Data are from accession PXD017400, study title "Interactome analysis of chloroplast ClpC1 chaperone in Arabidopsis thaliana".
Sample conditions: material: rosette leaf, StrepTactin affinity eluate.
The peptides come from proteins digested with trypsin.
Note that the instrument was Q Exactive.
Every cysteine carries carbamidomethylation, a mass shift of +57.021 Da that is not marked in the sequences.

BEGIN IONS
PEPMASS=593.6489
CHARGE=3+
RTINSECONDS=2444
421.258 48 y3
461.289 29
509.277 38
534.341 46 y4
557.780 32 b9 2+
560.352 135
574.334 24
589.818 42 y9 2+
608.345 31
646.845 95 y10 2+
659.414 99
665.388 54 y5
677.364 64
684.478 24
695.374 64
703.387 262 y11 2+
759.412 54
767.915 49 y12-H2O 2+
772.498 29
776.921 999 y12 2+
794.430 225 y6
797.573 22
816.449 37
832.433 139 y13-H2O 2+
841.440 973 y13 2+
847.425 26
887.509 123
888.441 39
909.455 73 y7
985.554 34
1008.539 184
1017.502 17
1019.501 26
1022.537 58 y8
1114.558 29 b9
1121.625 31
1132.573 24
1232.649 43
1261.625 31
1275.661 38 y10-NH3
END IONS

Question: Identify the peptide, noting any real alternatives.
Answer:
1) PEFLNRLDEMIVFR (0.99)

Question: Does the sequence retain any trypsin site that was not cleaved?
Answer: 1 found, after R6.

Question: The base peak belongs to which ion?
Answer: Identity of m/z 776.921: y12 2+ - the last 12 residues (FLNRLDEMIVFR), charge 2+.